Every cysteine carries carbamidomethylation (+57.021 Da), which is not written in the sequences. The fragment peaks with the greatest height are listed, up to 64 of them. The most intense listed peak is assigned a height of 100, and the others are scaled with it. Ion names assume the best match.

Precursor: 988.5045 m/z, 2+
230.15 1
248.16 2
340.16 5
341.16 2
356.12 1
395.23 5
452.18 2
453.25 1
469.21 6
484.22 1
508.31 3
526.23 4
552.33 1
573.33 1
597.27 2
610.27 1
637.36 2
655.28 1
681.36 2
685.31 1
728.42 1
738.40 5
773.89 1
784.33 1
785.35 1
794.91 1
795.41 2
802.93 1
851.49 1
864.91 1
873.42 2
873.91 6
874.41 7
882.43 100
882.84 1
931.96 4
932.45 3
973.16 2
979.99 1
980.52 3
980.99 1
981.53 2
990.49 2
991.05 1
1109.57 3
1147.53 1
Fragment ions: y2 at 248.16 | y3 at 395.23 | y4 at 508.31 | y5 at 637.36 | y6 at 738.40 | y7 at 851.49 | y9 at 1109.57 | y14(2+) at 882.43 | y15(2+) at 931.96 | b6 at 681.36 | y2-18 at 230.15 | y14-18(2+) at 873.42 | y14-17(2+) at 873.91 | p-17(2+) at 979.99 | internal PNQ at 340.16 | internal PNQE at 469.21 | internal PNQEW at 655.28 | y14-17(2+) iso1 at 874.41
Assignment: LVPNQEWEEITELFTK
Match probability: 99%
Calculated monoisotopic mass: 1974.9939 Da
Mass error: +0.3 ppm
Share of listed intensity explained: 78%
Bonds covered: 10 of 15
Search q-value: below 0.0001

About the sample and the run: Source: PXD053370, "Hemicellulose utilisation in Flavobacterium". Sample from Flavobacterium sp. F52. Sample details: strain: DSM2064 (UW101); material: whole cells; medium: minimal A medium with xyloglucan. The digesting enzyme was trypsin. The instrument used was Orbitrap Fusion.